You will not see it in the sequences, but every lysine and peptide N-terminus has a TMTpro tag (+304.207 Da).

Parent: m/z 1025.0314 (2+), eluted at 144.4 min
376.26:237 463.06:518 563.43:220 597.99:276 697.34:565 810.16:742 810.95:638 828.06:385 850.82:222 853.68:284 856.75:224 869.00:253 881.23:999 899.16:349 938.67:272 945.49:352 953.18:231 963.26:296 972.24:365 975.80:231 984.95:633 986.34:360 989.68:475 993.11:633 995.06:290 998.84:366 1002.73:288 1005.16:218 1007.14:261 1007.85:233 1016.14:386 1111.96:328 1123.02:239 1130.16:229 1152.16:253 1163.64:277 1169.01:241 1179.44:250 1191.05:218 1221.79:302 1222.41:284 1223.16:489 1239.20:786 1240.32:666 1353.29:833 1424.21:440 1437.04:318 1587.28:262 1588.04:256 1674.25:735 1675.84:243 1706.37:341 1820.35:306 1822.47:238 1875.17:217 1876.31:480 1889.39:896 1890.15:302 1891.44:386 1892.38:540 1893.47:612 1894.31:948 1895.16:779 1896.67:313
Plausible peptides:
* ASYALQTEAPFEYVR (confidence 0.99)
PTMs: only the fixed ones | Theoretical neutral mass: 2048.0539 Da | Error: -2.8 ppm | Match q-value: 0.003 | Cleavage: one end was not made by the enzyme | Order not fixed by the main ion series: Y3-A4, Q6-E8, A9-R15
Explained peaks: 881.23 y(7); 1239.20 y(10); 810.16 y(6) or b(5); 1240.32 y(10) isotope; 697.34 b(4); 463.06 b(2); 1016.14 precursor-H2O 2+; 1222.41 b(9)-NH3 or y(10)-NH3; 597.99 a(3); 376.26 b(1)

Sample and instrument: Origin (species): Bacillus phage SPO1. Sample conditions: material: phage-infected cell lysate; extract: soluble protein after heat treatment (PISA); multiplexed conditions: buffer control, 3′3′-cGAMP 200 µM, 3′3′-cGG 200 µM; heat gradient 48–58 °C. Protein digestion was performed with trypsin. Setup: Orbitrap Eclipse, CID. Low-resolution MS/MS; allow 0.5 m/z on fragment masses.